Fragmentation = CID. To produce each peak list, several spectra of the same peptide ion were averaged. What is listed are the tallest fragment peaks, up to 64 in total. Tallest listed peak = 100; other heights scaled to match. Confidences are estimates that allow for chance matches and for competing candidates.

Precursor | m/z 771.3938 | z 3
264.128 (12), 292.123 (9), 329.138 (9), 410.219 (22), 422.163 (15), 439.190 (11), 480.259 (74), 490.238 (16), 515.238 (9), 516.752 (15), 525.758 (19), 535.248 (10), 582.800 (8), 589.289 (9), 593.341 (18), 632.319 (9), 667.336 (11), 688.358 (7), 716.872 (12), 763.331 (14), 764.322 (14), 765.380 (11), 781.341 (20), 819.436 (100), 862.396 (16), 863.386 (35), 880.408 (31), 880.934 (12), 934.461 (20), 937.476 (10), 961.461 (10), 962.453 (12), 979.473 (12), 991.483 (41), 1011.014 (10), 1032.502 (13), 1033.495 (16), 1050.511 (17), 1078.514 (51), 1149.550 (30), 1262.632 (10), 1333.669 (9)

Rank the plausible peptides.
QYFLDNVVALASGDPEIPHAR
P(correct): 99%

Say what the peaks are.
mz,ion
480.259,y4
593.341,y5
819.436,y7
410.219,y7^2+
934.461,y8
991.483,y9
1078.514,y10
1149.550,y11
1262.632,y12
1333.669,y13
667.336,y13^2+
716.872,y14^2+
880.934,y17^2+
937.476,y18^2+
1011.014,y19^2+
292.123,b2
439.190,b3
781.341,b6
880.408,b7
979.473,b8
1050.511,b9
422.163,b3-NH3
535.248,b4-NH3
763.331,b6-H2O
862.396,b7-H2O
863.386,b7-NH3
961.461,b8-H2O
962.453,b8-NH3
1032.502,b9-H2O
264.128,a2
765.380,prec-H2O^3+
329.138,int DNV
1033.495,b9-H2O isotope

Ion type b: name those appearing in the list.
b2, b3, b6, b7, b8 and b9.

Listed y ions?
y4, y5, y7, y8, y9, y10, y11, y12, y13, y14, y17, y18 and y19.

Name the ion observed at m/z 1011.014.
Peak at m/z 1011.014, assigned y19^2+: the last 19 residues (FLDNVVALASGDPEIPHAR), charge 2+.